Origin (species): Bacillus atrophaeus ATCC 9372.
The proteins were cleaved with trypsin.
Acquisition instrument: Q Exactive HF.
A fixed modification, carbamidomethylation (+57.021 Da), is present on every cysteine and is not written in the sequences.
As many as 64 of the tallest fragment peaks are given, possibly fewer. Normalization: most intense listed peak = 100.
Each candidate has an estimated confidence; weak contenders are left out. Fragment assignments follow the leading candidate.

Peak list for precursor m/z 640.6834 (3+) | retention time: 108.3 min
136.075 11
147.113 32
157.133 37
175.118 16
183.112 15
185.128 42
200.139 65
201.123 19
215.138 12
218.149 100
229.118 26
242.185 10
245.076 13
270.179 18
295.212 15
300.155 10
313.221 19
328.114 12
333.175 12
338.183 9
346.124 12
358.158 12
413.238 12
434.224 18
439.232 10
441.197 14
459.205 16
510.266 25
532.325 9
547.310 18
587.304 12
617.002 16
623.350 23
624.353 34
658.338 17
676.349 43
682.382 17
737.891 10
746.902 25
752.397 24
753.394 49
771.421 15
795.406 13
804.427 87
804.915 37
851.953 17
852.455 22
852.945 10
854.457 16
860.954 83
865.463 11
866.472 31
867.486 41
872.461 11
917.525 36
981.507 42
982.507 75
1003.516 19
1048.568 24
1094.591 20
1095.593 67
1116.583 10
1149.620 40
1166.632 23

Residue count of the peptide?
It has 17 residues.

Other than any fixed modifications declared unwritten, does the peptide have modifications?
No, none to report.

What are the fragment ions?
147.113 is y1 +K; 218.149 is y2 +A; 333.175 is y3 +D; 434.224 is y4 +T; 547.310 is y5 +L; 676.349 is y6 +E; 917.525 is y8 +LK; 1048.568 is y9 +M; 1149.620 is y10 +T; 682.382 is y12(2+) +TL; 746.902 is y13(2+) +E; 804.427 is y14(2+) +D; 860.954 is y15(2+) +L; 617.002 is y16(3+) +K; 200.139 is b2 +AK; 313.221 is b3 +L; 658.338 is b6 +DET; 771.421 is b7 +L; 872.461 is b8 +T; 1003.516 is b9 +M; 1116.583 is b10 +L; 851.953 is b15(2+); 201.123 is y2-17; 623.350 is y11-17(2+); 737.891 is y13-18(2+); 795.406 is y14-18(2+); 852.455 is y15-17(2+); 183.112 is b2-17; 295.212 is b3-18; 854.457 is b8-18; 215.138 is internal TL; 229.118 is internal LD; 242.185 is internal KL; 245.076 is internal DE; 328.114 is internal DET-18; 346.124 is internal DET; 358.158 is internal LDE; 459.205 is internal LDET

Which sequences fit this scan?
AKLDETLTMLKELTDAK, probability 99%
Probable second peptide in the scan: LALDLEIATYR [z=2] - 175.118 is y1; 185.128 is b2; 338.183 is y2; 413.238 is b4; 439.232 is y3; 510.266 is y4; 752.397 is y6